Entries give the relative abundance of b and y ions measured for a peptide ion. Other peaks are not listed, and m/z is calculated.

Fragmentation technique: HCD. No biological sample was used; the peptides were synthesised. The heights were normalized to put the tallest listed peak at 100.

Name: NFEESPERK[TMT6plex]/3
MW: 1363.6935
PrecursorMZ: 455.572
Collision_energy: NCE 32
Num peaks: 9
262.119 5 b2
266.692 7 y2²⁺
376.276 4 y1
379.740 15 y4²⁺
391.161 2 b3
423.256 40 y5²⁺
487.777 74 y6²⁺
552.298 100 y7²⁺
625.833 18 y8²⁺

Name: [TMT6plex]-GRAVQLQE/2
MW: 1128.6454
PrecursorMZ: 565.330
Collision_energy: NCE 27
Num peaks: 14
148.060 3 y1
276.119 13 y2
307.203 4 b4²⁺
371.232 14 b5²⁺
389.203 4 y3
427.774 15 b6²⁺
443.293 2 b2
491.803 100 b7²⁺
514.330 1 b3
517.262 2 y4
613.398 5 b4
741.457 5 b5
854.541 8 b6
982.600 1 b7

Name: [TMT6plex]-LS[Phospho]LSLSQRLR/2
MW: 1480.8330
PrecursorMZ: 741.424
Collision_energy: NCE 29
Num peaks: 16
175.119 70 y1
288.203 23 y2
343.254 100 b1
444.304 9 y3
486.801 10 y8²⁺
510.253 14 b2
570.300 5 y9²⁺
572.363 7 y4
654.368 9 b9²⁺
659.395 19 y5
710.369 7 b4
772.479 14 y6
859.511 22 y7
972.595 27 y8
1139.593 9 y9
1307.729 8 b9

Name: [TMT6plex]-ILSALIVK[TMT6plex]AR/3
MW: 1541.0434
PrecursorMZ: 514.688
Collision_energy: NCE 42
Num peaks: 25
175.119 67 y1
246.156 11 y2
302.211 5 y3²⁺
343.254 53 b1
351.745 7 y4²⁺
408.287 9 y5²⁺
456.338 30 b2
464.829 8 y6²⁺
500.347 12 y7²⁺
543.370 55 b3
543.863 30 y8²⁺
600.406 75 y9²⁺
603.414 15 y3
614.407 100 b4
648.955 27 b8²⁺
684.473 19 b9²⁺
702.482 28 y4
727.492 69 b5
815.566 20 y5
840.576 21 b6
928.651 13 y6
939.644 6 b7
999.688 9 y7
1086.720 21 y8
1199.804 12 y9

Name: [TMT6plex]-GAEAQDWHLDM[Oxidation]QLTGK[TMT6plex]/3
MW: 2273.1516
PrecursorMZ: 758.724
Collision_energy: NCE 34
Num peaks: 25
287.192 3 b1
358.229 4 b2
376.276 12 y1
433.297 40 y2
487.271 13 b3
534.345 60 y3
558.308 8 b4
562.770 65 b8²⁺
619.312 18 b9²⁺
644.350 12 y9²⁺
647.429 32 y4
676.825 52 b10²⁺
686.367 11 b5
737.390 67 y10²⁺
750.343 12 b11²⁺
775.488 17 y5
801.394 100 b6
814.372 12 b12²⁺
870.914 3 b13²⁺
922.523 6 y6
987.473 34 b7
1037.550 10 y7
1124.532 4 b8
1150.634 7 y8
1352.643 1 b10

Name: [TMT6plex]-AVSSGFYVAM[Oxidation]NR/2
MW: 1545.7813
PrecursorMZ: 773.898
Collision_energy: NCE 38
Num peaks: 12
175.119 41 y1
289.162 24 y2
301.207 100 b1
400.276 50 b2
487.308 22 b3
574.340 15 b4
631.361 35 b5
778.430 65 b6
941.493 50 b7
1040.561 17 b8
1111.599 11 b9
1147.520 2 y10

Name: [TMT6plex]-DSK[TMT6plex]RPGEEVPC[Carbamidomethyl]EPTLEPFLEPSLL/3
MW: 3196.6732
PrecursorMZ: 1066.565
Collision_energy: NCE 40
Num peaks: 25
132.102 4 y1
245.186 32 y2
332.218 8 y3
345.197 22 b1
429.271 48 y4
473.298 3 b4²⁺
550.335 3 b6²⁺
614.856 13 b7²⁺
679.377 49 b8²⁺
728.912 34 b9²⁺
777.438 7 b10²⁺
789.487 5 b3
857.453 19 b11²⁺
921.975 100 b12²⁺
945.588 10 b4
970.501 25 b13²⁺
1021.025 40 b14²⁺
1077.567 23 b15²⁺
1142.088 51 b16²⁺
1190.615 7 b17²⁺
1228.705 6 b7
1264.149 7 b18²⁺
1357.748 10 b8
1456.816 12 b9
1842.942 5 b12

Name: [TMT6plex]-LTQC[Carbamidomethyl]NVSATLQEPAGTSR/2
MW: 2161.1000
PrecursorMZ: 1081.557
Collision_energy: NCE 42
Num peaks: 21
175.119 36 y1
262.151 8 y2
343.254 70 b1
363.199 5 y3
420.220 6 y4
444.302 38 b2
572.361 25 b3
588.310 100 y6
717.353 8 y7
732.391 22 b4
845.411 7 y8
846.434 42 b5
945.503 17 b6
958.495 13 y9
1032.535 8 b7
1059.543 6 y10
1103.572 7 b8
1130.580 9 y11
1204.619 8 b9
1217.612 9 y12
1430.723 6 y14

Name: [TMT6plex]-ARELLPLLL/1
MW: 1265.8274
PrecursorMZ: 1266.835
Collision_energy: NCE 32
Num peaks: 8
455.323 12 y4
457.308 50 b2
586.351 47 b3
699.435 41 b4
812.519 100 b5
966.635 15 y8
1022.656 32 b7
1135.740 76 b8

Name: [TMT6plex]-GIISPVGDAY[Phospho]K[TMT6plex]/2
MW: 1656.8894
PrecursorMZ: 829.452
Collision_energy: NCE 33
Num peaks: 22
287.192 31 b1
376.276 26 y1
400.276 90 b2
513.360 93 b3
529.760 7 y7²⁺
573.276 6 y8²⁺
600.392 100 b4
619.305 12 y2
690.343 81 y3
697.445 2 b5
796.513 25 b6
805.369 11 y4
853.534 7 b7
862.391 42 y5
961.459 9 y6
968.561 49 b8
1039.599 7 b9
1058.512 66 y7
1145.544 42 y8
1258.628 19 y9
1282.628 5 b10
1371.712 3 y10

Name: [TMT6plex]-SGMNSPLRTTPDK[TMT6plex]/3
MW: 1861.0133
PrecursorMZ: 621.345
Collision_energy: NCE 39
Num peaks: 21
294.681 19 y3²⁺
317.202 17 b1
345.205 2 y4²⁺
374.224 12 b2
376.276 100 y1
473.780 3 y6²⁺
491.303 11 y2
505.264 15 b3
536.792 16 b8²⁺
578.848 7 y8²⁺
588.355 60 y3
619.307 26 b4
622.364 6 y9²⁺
637.840 5 b10²⁺
679.385 4 y10²⁺
689.403 11 y4
706.339 35 b5
743.880 31 b12²⁺
773.416 9 y12²⁺
790.451 13 y5
916.476 6 b7

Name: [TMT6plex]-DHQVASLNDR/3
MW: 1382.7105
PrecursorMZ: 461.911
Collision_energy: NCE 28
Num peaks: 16
175.119 13 y1
241.632 6 b2²⁺
290.146 1 y2
305.661 100 b3²⁺
345.197 10 b1
355.195 24 b4²⁺
390.714 9 b5²⁺
404.189 7 y3
434.230 2 b6²⁺
482.256 45 b2
517.273 7 y4
604.305 27 y5
605.307 19 b9²⁺
610.315 10 b3
675.342 43 y6
774.410 11 y7

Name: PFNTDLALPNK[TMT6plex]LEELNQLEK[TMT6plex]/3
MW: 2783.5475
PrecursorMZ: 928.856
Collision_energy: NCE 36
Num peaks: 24
245.128 48 b2
359.171 45 b3
376.276 55 y1
460.219 14 b4
505.318 37 y2
575.246 48 b5
618.402 29 y3
688.330 9 b6
746.461 15 y4
759.367 14 b7
851.511 7 y10²⁺
860.504 27 y5
908.533 8 y11²⁺
957.059 100 y12²⁺
973.588 17 y6
1013.601 23 y13²⁺
1049.120 19 y14²⁺
1102.631 15 y7
1105.662 10 y15²⁺
1163.175 5 y16²⁺
1213.699 4 y17²⁺
1231.673 14 y8
1344.757 11 y9
1913.111 3 y12